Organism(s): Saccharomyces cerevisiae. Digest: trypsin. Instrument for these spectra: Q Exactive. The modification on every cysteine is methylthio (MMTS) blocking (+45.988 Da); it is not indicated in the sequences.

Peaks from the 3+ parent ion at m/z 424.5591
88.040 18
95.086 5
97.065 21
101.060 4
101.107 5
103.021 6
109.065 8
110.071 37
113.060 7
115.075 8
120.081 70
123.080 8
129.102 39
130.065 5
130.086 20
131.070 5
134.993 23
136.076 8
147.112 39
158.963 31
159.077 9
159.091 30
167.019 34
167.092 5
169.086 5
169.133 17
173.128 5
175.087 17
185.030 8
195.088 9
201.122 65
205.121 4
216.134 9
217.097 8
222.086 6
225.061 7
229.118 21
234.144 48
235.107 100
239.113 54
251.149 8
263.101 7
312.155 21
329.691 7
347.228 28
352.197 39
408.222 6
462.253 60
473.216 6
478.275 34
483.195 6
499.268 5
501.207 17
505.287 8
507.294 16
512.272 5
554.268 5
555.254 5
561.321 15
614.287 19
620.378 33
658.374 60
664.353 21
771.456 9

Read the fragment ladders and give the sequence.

The precursor at m/z 424.5591, charge 3+, has a neutral mass of 1270.655 Da.

The y ions, taken from the C-terminus, build up from water plus a proton (19.018):
y1 147.112: +128.094 = K
y2 234.144: +87.032 = S
y3 347.228: +113.084 = L/I
y4 462.253: +115.025 = D
y5 561.321: +99.068 = V
y6 658.374: +97.053 = P
y7 771.456: +113.082 = L/I
Whole peptide (MH+) minus the last y ion: 500.21 = an unresolved gap

b ladder from the N-terminus, baseline proton = 1.007:
b2 263.101: +262.094 = a gap that could be C(+45.99) + L/I, or D + F, or M + M
b4 501.207: +238.106 = a gap that could be H + T
b5 614.287: +113.080 = L/I

Result: [262.094][238.106]LPVDLSK, incomplete where a mass is shown. Leu and Ile weigh the same, so both are written L.

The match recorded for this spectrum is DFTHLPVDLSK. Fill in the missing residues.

The gap of 262.094 is DF, calculated 262.095.
The gap of 238.106 is TH, calculated 238.107.
Peptide mass: 1270.656 Da (calculated).

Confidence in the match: almost certain
Labelled peaks:
| m/z | ion |
|---|---|
| 235.107 | a2 |
| 120.081 | imm. F |
| 201.122 | internal-LS |
| 658.374 | y6 |
| 462.253 | y4 |
| 239.113 | internal-TH |
| 234.144 | y2 |
| 129.102 | y1-H2O |
| 352.197 | internal-THL |
| 147.112 | y1 |
| 110.071 | imm. H |
| 347.228 | y3 |
| 229.118 | internal-DL |
| 312.155 | internal-PVD |
| 130.086 | y1-NH3 |
| 614.287 | b5 |
| 88.040 | a1 |
| 501.207 | b4 |
| 561.321 | y5 |
| 771.456 | y7 |
| 216.134 | y2-H2O |
| 505.287 | y9²⁺ |
| 251.149 | internal-HL |
| 329.691 | y6²⁺ |
| 263.101 | b2 |
| 483.195 | b4-H2O |
| 512.272 | internal-PVDLS |
| 499.268 | internal-FTHL |
| 173.128 | internal-LS-CO |
| 101.107 | imm. K |